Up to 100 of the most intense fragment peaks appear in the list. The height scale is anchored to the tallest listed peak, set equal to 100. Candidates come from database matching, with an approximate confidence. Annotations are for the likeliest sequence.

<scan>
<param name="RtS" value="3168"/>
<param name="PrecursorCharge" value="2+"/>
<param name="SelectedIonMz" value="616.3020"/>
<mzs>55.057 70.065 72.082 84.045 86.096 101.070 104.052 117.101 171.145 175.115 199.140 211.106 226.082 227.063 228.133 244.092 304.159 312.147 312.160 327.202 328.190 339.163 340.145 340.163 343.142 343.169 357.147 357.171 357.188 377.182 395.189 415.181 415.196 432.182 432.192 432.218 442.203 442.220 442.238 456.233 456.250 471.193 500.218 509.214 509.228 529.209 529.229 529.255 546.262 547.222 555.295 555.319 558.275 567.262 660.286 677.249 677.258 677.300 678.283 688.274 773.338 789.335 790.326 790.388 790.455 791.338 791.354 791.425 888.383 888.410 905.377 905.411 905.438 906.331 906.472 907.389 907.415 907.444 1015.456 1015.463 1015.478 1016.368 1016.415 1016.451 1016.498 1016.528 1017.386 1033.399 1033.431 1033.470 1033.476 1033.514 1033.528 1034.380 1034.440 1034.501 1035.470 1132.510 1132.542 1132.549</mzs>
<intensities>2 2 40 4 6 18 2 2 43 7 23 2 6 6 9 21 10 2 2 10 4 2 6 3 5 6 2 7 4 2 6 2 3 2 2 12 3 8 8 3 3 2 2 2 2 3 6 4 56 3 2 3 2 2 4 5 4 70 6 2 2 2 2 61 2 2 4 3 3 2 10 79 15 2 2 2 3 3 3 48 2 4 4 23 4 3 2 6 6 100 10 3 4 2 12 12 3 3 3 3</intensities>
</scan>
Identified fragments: 175.115 -> y1, 304.159 -> y2, 432.218 -> y3, 546.262 -> y4, 677.300 -> y5, 339.163 -> y5++, 790.388 -> y6, 905.411 -> y7, 1033.476 -> y8, 1132.542 -> y9, 199.140 -> b2, 327.202 -> b3, 442.238 -> b4, 555.319 -> b5, 415.196 -> y3-NH3, 529.229 -> y4-NH3, 660.286 -> y5-NH3, 888.383 -> y7-NH3, 1015.463 -> y8-H2O, 1016.451 -> y8-NH3, 171.145 -> a2, 228.133 -> internal VQ, 244.092 -> internal QD, 357.171 -> internal QDL, 456.250 -> internal VQDL, 72.082 -> imm. V, 84.045 -> imm. E-H2O, 86.096 -> imm. L/I, 101.070 -> imm. Q, 104.052 -> imm. M
Interpretation: VVQDLMNQER [0.99]
Modified residues: none
Formula: C50H86N16O18S
Explained intensity: 63%
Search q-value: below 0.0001
Protein: UPF0342 protein Lreu_1268 (Lreu_1268, A5VL01)
Location: 82-91
Organism: Limosilactobacillus reuteri

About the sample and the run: The study characterizes membrane vesicles shed by Lactobacillus species and compares the protein content of purified vesicles with that of the producing cell pellets. Vesicles and pellets were harvested at 60 h from anaerobic MRS cultures in biological triplicate and analysed by shotgun proteomics. Sample conditions: organism: Lactobacillus reuteri; strain: ATCC 23272; material: cell pellet; time: 60 h growth; medium: MRS broth, anaerobic. Digest: trypsin. Measured on TripleTOF 5600.